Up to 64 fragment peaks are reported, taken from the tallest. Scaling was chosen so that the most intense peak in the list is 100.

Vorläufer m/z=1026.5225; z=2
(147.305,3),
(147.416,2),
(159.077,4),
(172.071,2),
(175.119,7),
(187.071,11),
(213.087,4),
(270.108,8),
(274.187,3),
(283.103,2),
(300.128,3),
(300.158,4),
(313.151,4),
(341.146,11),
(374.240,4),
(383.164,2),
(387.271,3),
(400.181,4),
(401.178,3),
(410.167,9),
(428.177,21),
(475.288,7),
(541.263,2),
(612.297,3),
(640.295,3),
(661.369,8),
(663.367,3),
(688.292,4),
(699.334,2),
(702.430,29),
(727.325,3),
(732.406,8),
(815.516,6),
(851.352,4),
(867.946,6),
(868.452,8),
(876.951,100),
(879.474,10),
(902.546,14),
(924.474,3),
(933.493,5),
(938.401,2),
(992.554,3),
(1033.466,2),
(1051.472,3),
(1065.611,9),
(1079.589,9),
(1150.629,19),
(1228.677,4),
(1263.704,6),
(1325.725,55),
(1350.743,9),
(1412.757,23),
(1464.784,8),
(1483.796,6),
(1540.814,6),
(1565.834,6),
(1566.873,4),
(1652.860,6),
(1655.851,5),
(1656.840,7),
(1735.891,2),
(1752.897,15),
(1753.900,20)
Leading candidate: DALPN(deam)GASPYYSLPAFLVR
Certainty: 0.99
Mods: deamidation on N5
Calculated monoisotopic mass: 2051.0364 Da
Error: -2.9 ppm
Cleavages seen: 15 of 18
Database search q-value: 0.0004
Species: Paracoccus denitrificans
Ion assignments:
- a2, 159.077
- y1, 175.119
- b2, 187.071
- internal-PN(deam), 213.087
- internal-PN(deam)G, 270.108
- y2, 274.187
- b3, 300.158
- internal-GASP, 313.151
- internal-PN(deam)GA, 341.146
- y3, 387.271
- internal-PN(deam)GAS, 428.177
- a7, 612.297
- b7, 640.295
- y11^2+, 663.367
- a8, 699.334
- y6, 702.430
- b8, 727.325
- y7, 815.516
- y16-18^2+, 867.946
- y16-18^2+ iso1, 868.452
- y16^2+, 876.951
- y8, 902.546
- y17^2+, 933.493
- y9, 1065.611
- y10, 1228.677
- y11, 1325.725
- y12, 1412.757
- y13, 1483.796
- y14, 1540.814
- y15, 1655.851
- y15 iso1, 1656.840
- y16, 1752.897
- y16 iso1, 1753.900

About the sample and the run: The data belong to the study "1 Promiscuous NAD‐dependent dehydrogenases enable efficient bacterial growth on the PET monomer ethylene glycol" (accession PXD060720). Sample organism: Paracoccus denitrificans SD1. The sample: material: cells. The digest was prepared with trypsin. Which instrument and fragmentation? Orbitrap Exploris 480 and HCD.